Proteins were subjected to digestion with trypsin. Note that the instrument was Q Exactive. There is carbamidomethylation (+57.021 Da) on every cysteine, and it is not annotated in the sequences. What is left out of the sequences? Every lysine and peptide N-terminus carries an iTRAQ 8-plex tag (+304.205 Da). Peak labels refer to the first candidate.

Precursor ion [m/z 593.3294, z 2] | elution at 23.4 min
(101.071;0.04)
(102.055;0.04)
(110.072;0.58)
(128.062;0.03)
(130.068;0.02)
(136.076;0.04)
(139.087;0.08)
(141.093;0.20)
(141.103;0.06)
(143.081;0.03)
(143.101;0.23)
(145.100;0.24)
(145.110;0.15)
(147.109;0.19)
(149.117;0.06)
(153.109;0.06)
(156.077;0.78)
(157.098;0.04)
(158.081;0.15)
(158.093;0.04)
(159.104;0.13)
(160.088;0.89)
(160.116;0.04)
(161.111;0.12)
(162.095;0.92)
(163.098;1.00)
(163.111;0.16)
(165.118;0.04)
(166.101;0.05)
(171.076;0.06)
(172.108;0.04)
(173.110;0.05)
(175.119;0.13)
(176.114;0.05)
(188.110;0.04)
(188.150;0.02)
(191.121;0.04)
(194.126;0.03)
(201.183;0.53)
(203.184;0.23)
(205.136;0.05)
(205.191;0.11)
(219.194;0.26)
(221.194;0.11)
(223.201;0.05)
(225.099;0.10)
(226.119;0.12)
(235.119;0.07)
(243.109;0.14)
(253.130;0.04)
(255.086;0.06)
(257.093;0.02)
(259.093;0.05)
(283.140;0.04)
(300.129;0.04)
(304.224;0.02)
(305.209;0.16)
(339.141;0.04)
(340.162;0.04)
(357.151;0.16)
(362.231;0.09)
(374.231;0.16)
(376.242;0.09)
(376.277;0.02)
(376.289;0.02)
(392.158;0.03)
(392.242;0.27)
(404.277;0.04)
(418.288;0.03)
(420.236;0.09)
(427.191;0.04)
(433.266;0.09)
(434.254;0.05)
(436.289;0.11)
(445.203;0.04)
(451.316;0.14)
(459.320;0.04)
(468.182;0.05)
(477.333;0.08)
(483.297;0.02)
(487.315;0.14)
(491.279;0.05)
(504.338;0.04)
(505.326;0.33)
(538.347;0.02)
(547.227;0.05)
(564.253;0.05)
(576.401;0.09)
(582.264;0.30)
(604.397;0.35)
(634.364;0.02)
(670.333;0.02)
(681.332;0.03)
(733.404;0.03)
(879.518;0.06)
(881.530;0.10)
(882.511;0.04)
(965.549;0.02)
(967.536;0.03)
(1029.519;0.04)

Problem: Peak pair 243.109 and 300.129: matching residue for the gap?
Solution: The observed gap, 57.020, agrees with the residue mass of glycine (G), 57.021.

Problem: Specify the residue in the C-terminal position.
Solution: Histidine [H].

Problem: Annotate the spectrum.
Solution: 156.077 [y1], 110.072 [immonium H], 604.397 [b3], 505.326 [b2], 582.264 [y6], 392.242 [b1], 357.151 [y4], 487.315 [b2-H2O], 243.109 [y2], 225.099 [y2-H2O], 576.401 [a3], 477.333 [a2], 468.182 [y5-NH3], 564.253 [y6-H2O], 300.129 [y3], 427.191 [internal PQGGS], 340.162 [internal PQGG], 339.141 [y4-H2O], 283.140 [internal PQG], 101.071 [immonium Q], 681.332 [y7]

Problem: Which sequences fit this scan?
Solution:
  SIVPQGGSH, 99%

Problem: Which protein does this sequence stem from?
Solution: Basement membrane-specific heparan sulfate proteoglycan core protein (HSPG2, P98160), residues 1686 to 1694.

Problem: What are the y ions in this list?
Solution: y1, y2, y3, y4, y6 and y7.

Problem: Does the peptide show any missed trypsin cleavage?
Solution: The peptide contains none.

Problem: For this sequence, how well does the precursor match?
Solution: Theoretical m/z 593.3301; mass error -1.2 ppm.